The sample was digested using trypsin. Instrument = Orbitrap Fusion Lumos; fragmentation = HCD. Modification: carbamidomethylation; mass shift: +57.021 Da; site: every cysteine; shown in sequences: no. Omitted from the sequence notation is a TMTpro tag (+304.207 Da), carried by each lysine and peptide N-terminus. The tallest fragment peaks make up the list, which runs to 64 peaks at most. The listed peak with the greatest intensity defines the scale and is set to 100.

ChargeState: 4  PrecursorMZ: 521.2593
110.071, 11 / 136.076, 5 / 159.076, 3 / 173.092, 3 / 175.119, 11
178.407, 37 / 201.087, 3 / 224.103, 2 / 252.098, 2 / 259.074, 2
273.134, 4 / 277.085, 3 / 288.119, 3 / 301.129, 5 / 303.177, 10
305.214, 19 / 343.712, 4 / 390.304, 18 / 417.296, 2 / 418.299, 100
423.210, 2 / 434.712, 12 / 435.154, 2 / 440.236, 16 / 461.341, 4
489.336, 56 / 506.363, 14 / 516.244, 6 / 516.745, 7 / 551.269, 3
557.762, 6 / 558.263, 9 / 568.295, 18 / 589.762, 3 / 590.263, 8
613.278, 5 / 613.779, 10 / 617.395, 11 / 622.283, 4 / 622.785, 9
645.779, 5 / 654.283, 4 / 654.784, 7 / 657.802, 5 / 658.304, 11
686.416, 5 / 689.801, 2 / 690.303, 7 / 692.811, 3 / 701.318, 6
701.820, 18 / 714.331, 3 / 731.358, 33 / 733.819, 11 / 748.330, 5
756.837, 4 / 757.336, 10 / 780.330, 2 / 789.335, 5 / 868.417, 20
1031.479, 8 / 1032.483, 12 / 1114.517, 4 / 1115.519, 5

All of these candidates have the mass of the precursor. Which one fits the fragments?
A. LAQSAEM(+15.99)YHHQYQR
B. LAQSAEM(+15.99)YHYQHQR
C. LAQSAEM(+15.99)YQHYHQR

Option B, LAQSAEM(+15.99)YHYQHQR.

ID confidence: high
Fragment ions: 418.299 is b1 | 489.336 is b2 | 731.358 is y5 | 868.417 is y6 | 305.214 is intact tag | 390.304 is a1 | 568.295 is y4 | 440.236 is y3 | 434.712 is y6(2+) | 617.395 is b3 | 110.071 is imm. H | 175.119 is y1 | 303.177 is y2 | 1031.479 is y7 | 516.745 is y7(2+) 13C | 516.244 is y7(2+) | 557.762 is y8-CH4SO(2+) | 301.129 is int YH | 136.076 is imm. Y | 657.802 is y10-CH4SO(2+) | 1115.519 is y8-CH4SO 13C | 686.416 is b4-H2O | 622.283 is y9-CH4SO(2+) | 654.283 is y9(2+) | 273.134 is int YH-CO | 461.341 is a2 | 1114.517 is y8-CH4SO | 288.119 is int SAE | 589.762 is y8(2+) | 277.085 is int EM(+15.99) | 714.331 is y5-NH3 | 173.092 is int AE-CO | 201.087 is int AE | 551.269 is y4-NH3 | 159.076 is int SA | 423.210 is y3-NH3 | 259.074 is int EM(+15.99)-H2O | 435.154 is int SAEM(+15.99) | 689.801 is y10(2+)